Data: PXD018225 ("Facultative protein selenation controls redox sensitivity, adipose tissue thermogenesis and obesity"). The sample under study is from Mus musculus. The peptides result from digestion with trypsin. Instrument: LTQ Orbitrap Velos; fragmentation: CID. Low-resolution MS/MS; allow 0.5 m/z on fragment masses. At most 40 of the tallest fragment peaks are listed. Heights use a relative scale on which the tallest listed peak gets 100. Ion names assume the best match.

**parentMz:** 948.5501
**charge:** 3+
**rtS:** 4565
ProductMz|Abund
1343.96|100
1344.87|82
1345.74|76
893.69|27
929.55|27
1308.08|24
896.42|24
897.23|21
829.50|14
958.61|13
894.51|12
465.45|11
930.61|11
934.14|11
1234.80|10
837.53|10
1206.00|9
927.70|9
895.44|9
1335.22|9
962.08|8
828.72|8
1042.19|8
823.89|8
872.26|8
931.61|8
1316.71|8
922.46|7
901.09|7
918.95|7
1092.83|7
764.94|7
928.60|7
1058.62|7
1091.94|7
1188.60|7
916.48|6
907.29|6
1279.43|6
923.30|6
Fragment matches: 929.55 = y4; 465.45 = y4^2; 1058.62 = y5 +E; 1316.71 = y7 +EE; 837.53 = y8^2 +K[+229.1629]; 1091.94 = y12^2; 1206.00 = y13^2 +C[+125.0477]; 1279.43 = y14^2 +F; 922.46 = b5; 893.69 = b10^2; 1234.80 = b14^2; 828.72 = y8-18^2 or b9^2; 930.61 = y4+i
Proposed sequence: [+229.1629]-GFC[+125.0477]FITFK[+229.1629]EEEPVK[+229.1629]K[+229.1629]
Assignment confidence: 99%
Elemental formula: C123[13C]16H215N23[15N]4O33S | Theoretical neutral mass: 2842.6115 Da | Bonds covered: 9 of 14 | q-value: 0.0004 | Precursor neutral mass: 2842.628 Da | Order taken from the database: F4-I5, T6-F7, P12-K14